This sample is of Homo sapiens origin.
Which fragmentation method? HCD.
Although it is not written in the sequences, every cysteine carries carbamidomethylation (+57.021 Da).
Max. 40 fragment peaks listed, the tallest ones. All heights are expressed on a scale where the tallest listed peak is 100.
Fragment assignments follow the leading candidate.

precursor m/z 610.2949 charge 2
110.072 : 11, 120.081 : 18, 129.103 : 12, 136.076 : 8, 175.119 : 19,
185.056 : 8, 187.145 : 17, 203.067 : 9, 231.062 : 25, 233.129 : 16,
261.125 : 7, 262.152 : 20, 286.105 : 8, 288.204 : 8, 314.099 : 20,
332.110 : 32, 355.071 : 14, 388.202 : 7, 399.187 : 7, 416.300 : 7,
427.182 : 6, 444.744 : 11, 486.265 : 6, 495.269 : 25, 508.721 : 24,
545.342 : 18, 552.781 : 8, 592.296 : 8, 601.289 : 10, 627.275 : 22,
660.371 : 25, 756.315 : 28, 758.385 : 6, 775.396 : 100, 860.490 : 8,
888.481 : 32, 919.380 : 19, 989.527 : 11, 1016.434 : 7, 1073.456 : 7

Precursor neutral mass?
Mass (neutral) 1218.575 Da, computed as (m/z − 1.00728) × 2.

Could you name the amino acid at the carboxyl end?
It is arginine (R).

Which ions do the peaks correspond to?
775.396 y6 | 332.110 b3 | 888.481 y7 | 660.371 y5 | 231.062 b2 | 495.269 y8++ | 314.099 b3-H2O | 175.119 y1 | 545.342 y4 | 989.527 y8 | 444.744 y7++ | 601.289 prec-H2O++ | 203.067 a2 | 552.781 y9++ | 288.204 y2 | 416.300 y3 | 388.202 y6++ | 486.265 y8-H2O++ | 427.182 b4-H2O

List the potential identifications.
DDTIDDEKLR
Assignment confidence: very high, 99%
Other contenders: none close

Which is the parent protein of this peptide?
Polyadenylate-binding protein 4-like (PABPC4L, P0CB38), residues 301 to 310 (other genes whose proteins hold it: 1).